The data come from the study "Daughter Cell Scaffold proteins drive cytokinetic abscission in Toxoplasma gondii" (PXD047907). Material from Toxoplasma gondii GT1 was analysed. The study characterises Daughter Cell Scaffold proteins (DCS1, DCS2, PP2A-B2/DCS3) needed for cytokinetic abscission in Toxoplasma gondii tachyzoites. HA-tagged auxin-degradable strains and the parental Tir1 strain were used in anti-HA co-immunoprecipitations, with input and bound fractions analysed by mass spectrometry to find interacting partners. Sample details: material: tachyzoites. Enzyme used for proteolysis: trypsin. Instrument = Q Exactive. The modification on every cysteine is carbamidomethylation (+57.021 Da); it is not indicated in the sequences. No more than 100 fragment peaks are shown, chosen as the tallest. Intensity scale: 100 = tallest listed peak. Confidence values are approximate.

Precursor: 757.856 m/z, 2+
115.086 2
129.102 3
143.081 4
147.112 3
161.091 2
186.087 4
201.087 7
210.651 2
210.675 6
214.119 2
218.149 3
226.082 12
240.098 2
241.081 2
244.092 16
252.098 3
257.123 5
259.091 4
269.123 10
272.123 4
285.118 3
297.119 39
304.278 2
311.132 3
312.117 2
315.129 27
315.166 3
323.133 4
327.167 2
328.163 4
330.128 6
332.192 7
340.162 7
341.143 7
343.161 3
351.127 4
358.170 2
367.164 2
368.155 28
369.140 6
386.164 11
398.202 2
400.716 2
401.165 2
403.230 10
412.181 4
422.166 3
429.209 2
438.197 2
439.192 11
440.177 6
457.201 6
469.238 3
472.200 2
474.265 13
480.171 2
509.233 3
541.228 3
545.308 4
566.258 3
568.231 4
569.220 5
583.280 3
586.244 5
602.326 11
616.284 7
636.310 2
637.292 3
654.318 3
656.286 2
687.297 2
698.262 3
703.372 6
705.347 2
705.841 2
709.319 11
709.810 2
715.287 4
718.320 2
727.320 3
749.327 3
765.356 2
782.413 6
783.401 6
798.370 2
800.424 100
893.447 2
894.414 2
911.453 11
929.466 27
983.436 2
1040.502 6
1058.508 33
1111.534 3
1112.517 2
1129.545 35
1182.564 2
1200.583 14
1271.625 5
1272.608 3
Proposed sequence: ENAAAEEPTGAAANAK
Confidence: almost certain, 99%
Bond coverage: 14 of 15
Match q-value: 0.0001
Source protein: Arginine decarboxylase (TGGT1_280700, S7UTQ6)
Order not shown by the fragments: E1-N2
Ions assigned: 115.086: internal AA-28; 129.102: y1-18; 143.081: internal AA; 147.112: y1; 186.087: internal NA; 201.087: internal AE; 214.119: internal AAA; 218.149: y2; 226.082: b2-18; 241.081: internal EE-18; 244.092: b2; 257.123: internal NAA; 259.091: internal EE; 272.123: internal AAE; 297.119: b3-18; 312.117: internal AEE-18; 315.129: b3; 315.166: y3-17; 327.167: internal PTGA; 328.163: internal NAAA; 330.128: internal AEE; 332.192: y3; 343.161: internal AAAE; 358.170: a4; 368.155: b4-18; 369.140: b4-17; 386.164: b4; 398.202: internal PTGAA; 400.716: y9^2; 401.165: internal AAEE; 403.230: y4; 429.209: a5; 439.192: b5-18; 440.177: b5-17; 457.201: b5; 469.238: internal PTGAAA; 474.265: y5; 545.308: y6; 568.231: b6-18; 569.220: b6-17; 586.244: b6; 602.326: y7; 636.310: y14^2; 687.297: a7; 698.262: b7-17; 703.372: y8; 715.287: b7; 782.413: y9-18; 783.401: y9-17; 800.424: y9; 911.453: y10-18; 929.466: y10; 1040.502: y11-18; 1058.508: y11; 1111.534: y12-18; 1112.517: y12-17; 1129.545: y12; 1182.564: y13-18; 1200.583: y13; 1271.625: y14